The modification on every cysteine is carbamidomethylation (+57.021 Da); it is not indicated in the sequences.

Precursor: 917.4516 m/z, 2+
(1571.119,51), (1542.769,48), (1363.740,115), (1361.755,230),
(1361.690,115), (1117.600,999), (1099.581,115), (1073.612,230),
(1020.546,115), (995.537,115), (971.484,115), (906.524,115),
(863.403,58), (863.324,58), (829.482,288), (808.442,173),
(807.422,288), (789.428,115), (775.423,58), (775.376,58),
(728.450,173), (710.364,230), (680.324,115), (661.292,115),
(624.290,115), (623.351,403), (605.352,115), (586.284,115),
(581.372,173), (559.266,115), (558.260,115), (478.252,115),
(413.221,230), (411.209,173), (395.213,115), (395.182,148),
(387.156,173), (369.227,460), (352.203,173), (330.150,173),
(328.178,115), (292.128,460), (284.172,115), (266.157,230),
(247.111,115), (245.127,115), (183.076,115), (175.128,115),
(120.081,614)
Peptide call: SGFFFMPNVPSPIEHK, 90%
Theoretical neutral mass: 1832.8920 Da
Matched intensity: 36%
Bonds covered: 6 of 15
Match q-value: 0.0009
Protein: Oil body-associated protein 1A (LOC101500351, A0A1S2YB75)
Residues: 116-131
Observed mass: 1832.889 Da
Residues whose order the peaks leave open: S1-F3, F4-M6, N8-S11, P12-I13, H15-K16
Fragment assignments:
(1571.119,51) "unassigned", (1542.769,48) "y13", (1363.740,115) "unassigned", (1361.755,230) "unassigned",
(1361.690,115) "unassigned", (1117.600,999) "y10", (1099.581,115) "y10-H2O", (1073.612,230) "unassigned",
(1020.546,115) "y9", (995.537,115) "unassigned", (971.484,115) "unassigned", (906.524,115) "unassigned",
(863.403,58) "unassigned", (863.324,58) "unassigned", (829.482,288) "unassigned", (808.442,173) "unassigned",
(807.422,288) "unassigned", (789.428,115) "y7-H2O", (775.423,58) "unassigned", (775.376,58) "unassigned",
(728.450,173) "unassigned", (710.364,230) "unassigned", (680.324,115) "unassigned", (661.292,115) "unassigned",
(624.290,115) "unassigned", (623.351,403) "y5", (605.352,115) "unassigned", (586.284,115) "unassigned",
(581.372,173) "unassigned", (559.266,115) "unassigned", (558.260,115) "unassigned", (478.252,115) "unassigned",
(413.221,230) "y3", (411.209,173) "unassigned", (395.213,115) "unassigned", (395.182,148) "unassigned",
(387.156,173) "unassigned", (369.227,460) "unassigned", (352.203,173) "unassigned", (330.150,173) "unassigned",
(328.178,115) "unassigned", (292.128,460) "b3", (284.172,115) "y2", (266.157,230) "unassigned",
(247.111,115) "unassigned", (245.127,115) "unassigned", (183.076,115) "unassigned", (175.128,115) "unassigned",
(120.081,614) "immonium F"

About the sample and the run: Derived from Cicer arietinum. Phosphoproteome study of chickpea seeds across three sequential developmental phases (nutrient synthesis, accumulation and utilization), spanning the photoheterotrophic developing seed to mature and germinating seeds. TiO2-enriched phosphopeptides from each phase were analysed in triplicate. Phenol extraction with methanolic ammonium acetate precipitation, TFE-based in-solution trypsin digestion, TiO2 phosphopeptide enrichment; LC-MS/MS on TripleTOF 6600. Conditions of this sample: material: seed; extract: TiO2 phosphopeptide enrichment. Digestion enzyme: trypsin. MS used: TripleTOF 6600.